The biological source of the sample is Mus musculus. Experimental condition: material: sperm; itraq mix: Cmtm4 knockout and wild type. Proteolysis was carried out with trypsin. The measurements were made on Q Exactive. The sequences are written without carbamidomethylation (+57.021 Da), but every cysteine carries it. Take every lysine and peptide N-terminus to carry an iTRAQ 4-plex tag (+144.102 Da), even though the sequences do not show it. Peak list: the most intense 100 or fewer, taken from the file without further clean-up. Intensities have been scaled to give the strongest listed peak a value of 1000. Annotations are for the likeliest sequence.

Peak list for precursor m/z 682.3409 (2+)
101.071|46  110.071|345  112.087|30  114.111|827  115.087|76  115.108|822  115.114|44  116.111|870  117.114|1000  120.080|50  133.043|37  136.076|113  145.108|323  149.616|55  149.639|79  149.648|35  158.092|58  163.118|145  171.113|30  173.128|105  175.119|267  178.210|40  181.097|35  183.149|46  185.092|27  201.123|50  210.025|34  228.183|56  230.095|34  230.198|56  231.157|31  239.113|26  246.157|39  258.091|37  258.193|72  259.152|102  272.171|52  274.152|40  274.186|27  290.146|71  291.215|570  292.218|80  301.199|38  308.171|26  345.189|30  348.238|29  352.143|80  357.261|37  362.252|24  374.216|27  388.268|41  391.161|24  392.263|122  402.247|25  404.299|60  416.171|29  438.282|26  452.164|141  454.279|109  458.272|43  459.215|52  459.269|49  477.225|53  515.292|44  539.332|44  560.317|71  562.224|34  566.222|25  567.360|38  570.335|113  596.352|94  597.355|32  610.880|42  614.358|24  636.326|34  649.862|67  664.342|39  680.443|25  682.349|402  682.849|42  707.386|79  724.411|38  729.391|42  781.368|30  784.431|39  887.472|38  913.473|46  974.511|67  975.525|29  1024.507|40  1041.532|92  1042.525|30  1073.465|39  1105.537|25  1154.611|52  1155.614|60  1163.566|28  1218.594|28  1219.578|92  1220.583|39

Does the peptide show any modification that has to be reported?
Modifications to report: none.

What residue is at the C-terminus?
The residue is lysine (K).

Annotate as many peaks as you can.
101.071 = imm(Q), 114.111 = tag reporter, 115.108 = tag reporter, 115.114 = tag reporter, 116.111 = tag reporter, 117.114 = tag reporter, 120.080 = imm(F), 136.076 = imm(Y), 145.108 = whole tag, 231.157 = a(1), 259.152 = b(1), 274.186 = y(1)-NH3, 291.215 = y(1), 292.218 = y(1) 13C, 392.263 = y(2), 459.215 = b(3)-H2O, 477.225 = b(3), 539.332 = y(3), 596.352 = y(4), 597.355 = y(4) 13C, 682.349 = prec(2+), 682.849 = prec(2+) 13C, 707.386 = y(5)-NH3, 724.411 = y(5), 887.472 = y(6), 974.511 = y(7), 1105.537 = y(8)

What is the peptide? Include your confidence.
NMSYQGFTK
Estimated probability: 0.90

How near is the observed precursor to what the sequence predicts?
The theoretical m/z is 682.3496, which gives an error of -12.7 ppm.